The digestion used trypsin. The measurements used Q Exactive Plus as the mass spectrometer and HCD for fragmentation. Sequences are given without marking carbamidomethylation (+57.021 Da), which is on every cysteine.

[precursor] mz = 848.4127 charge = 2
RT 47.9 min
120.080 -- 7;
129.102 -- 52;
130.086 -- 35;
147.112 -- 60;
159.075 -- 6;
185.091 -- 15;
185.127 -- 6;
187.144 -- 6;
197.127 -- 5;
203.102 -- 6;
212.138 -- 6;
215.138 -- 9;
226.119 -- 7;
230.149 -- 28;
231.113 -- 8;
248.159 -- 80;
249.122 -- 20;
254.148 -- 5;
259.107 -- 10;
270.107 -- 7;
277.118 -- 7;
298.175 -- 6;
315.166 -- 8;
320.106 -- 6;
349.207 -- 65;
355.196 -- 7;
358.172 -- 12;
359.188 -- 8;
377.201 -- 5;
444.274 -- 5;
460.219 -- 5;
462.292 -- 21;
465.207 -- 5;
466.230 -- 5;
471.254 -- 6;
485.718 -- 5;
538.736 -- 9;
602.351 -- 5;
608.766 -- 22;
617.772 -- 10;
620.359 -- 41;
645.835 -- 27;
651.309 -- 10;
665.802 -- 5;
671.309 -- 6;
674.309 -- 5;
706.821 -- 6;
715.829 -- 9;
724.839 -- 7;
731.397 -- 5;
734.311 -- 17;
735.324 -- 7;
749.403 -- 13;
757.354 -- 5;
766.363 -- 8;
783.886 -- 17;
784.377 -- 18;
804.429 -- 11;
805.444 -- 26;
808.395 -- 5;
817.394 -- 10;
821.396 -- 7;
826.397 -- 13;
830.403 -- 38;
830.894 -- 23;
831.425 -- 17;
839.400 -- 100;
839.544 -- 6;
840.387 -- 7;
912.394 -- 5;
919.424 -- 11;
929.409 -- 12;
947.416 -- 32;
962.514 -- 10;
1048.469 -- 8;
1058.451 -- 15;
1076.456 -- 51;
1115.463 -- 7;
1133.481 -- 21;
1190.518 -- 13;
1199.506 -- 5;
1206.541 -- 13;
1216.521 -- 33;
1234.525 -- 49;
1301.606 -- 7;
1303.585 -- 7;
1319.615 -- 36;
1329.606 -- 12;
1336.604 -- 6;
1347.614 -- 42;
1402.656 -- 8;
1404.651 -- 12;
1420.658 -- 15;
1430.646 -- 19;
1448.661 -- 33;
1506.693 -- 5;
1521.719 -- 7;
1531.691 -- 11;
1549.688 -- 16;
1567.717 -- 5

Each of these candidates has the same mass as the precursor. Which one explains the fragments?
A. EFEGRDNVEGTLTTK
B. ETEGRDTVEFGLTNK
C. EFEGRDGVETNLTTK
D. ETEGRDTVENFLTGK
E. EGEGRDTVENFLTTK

A fits best.

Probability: 0.99
Fragment annotation: 147.112 (y1), 248.159 (y2), 349.207 (y3), 462.292 (y4), 620.359 (y6), 749.403 (y7), 962.514 (y9), 645.835 (y12^2), 783.886 (y14^2), 277.118 (b2), 734.311 (b6), 947.416 (b8), 1076.456 (b9), 538.736 (b9^2), 1133.481 (b10), 1234.525 (b11), 617.772 (b11^2), 1347.614 (b12), 674.309 (b12^2), 1448.661 (b13), 724.839 (b13^2), 1549.688 (b14), 129.102 (y1-H2O), 130.086 (y1-NH3), 230.149 (y2-H2O), 444.274 (y4-H2O), 602.351 (y6-H2O), 731.397 (y7-H2O), 259.107 (b2-H2O), 929.409 (b8-H2O), 465.207 (b8-H2O^2), 1058.451 (b9-H2O), 1115.463 (b10-H2O), 1216.521 (b11-H2O), 608.766 (b11-H2O^2), 1329.606 (b12-H2O), 665.802 (b12-NH3^2), 1430.646 (b13-H2O), 715.829 (b13-H2O^2), 1531.691 (b14-H2O), 766.363 (b14-H2O^2), 249.122 (a2), 919.424 (a8), 1048.469 (a9), 1206.541 (a11), 1319.615 (a12), 1420.658 (a13), 1521.719 (a14), 839.400 (precursor-H2O^2), 159.075 (internal GT), 185.091 (internal TT-H2O), 187.144 (internal TL-CO), 197.127 (internal TL-H2O), 203.102 (internal TT), 215.138 (internal TL), 120.080 (Imm-F)